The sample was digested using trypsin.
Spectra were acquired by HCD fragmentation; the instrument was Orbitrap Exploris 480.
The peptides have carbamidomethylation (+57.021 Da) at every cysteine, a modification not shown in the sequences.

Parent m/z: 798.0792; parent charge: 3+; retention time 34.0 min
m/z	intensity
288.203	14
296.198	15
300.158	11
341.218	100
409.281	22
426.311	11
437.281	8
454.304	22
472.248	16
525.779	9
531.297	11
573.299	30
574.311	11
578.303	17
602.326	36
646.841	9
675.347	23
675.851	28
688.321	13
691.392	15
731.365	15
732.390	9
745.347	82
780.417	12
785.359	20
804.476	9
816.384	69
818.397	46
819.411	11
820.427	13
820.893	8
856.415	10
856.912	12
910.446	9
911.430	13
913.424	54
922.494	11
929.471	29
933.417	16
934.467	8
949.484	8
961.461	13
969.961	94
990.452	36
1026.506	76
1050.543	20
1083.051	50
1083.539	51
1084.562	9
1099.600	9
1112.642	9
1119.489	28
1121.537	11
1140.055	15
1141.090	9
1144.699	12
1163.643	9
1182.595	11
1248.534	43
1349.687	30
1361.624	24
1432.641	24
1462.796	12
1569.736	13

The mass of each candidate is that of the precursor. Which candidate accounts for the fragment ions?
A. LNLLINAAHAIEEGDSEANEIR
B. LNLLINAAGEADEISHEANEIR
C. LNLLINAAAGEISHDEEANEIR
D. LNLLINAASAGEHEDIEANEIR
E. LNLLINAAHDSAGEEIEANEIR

Chosen: A (LNLLINAAHAIEEGDSEANEIR).

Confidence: firm
Ions assigned: 341.22 is b3, 969.96 is y18++, 1026.51 is y19++, 913.42 is y17++, 1083.05 is y20++, 818.40 is y7, 1248.53 is y11, 990.45 is y9, 602.33 is y5, 1119.49 is y10, 1432.64 is y13, 1361.62 is y12, 454.30 is b4, 785.36 is y14++, 933.42 is y8, 731.37 is y6, 1140.06 is y21++, 288.20 is y2, 1569.74 is y14, 961.46 is y18-NH3++, 1144.70 is b11, 856.91 is y16++ 13C, 531.30 is y4, 426.31 is a4, 856.42 is y16++, 437.28 is b4-NH3, 820.89 is y15++